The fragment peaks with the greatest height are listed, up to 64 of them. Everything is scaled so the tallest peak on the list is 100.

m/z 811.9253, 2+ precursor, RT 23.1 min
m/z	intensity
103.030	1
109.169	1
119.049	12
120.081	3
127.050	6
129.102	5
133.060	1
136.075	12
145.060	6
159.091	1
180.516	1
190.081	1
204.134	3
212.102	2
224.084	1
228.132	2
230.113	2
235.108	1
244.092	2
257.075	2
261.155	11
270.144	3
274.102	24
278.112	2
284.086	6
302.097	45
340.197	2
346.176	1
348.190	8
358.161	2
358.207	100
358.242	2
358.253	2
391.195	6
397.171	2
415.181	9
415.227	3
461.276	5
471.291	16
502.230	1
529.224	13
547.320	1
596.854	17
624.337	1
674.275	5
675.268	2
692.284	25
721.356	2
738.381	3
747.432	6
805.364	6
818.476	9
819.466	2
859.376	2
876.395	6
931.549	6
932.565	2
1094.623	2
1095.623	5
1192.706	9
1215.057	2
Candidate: (cam)-DELNYLAYIIPGGK
Probability correct: 0.30
Competing matches: D(cam)ELNYLAYIIPGGK (prob. 0.20); DE(cam)LNYLAYIIPGGK (prob. 0.20); another sequence or form (prob. 0.30)
The doubt is over which residue is modified.
Measured neutral mass: 1621.836 Da
Identified fragments (best match): 129.102 = y1-H2O; 136.075 = imm Y; 145.060 = a1; 204.134 = y2; 212.102 = int(PGG); 228.132 = int(LN); 235.108 = int(AY); 261.155 = y3; 274.102 = a2; 278.112 = int(NY); 284.086 = b2-H2O; 302.097 = b2; 340.197 = y4-H2O; 348.190 = int(YLA); 358.207 = y4; 391.195 = int(LNY); 397.171 = b3-H2O; 415.181 = b3; 461.276 = int(LAYI); 471.291 = y5; 529.224 = b4; 674.275 = b5-H2O; 675.268 = b5-NH3; 692.284 = b5; 747.432 = y7; 805.364 = b6; 818.476 = y8; 859.376 = b7-NH3; 876.395 = b7; 931.549 = y9; 1094.623 = y10

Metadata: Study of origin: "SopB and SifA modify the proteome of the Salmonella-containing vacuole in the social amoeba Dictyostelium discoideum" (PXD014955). Organisms in this study: Dictyostelium discoideum and Salmonella enterica subsp. enterica serovar Typhimurium str. 14028S. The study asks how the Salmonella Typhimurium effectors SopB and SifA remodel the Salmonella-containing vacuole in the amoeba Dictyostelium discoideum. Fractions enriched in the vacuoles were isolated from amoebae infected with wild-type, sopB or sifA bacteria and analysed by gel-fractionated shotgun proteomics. Sample details: fraction: gel slice 5. Proteolytic enzyme: trypsin. For these measurements the instrument was Q Exactive and fragmentation was done by HCD.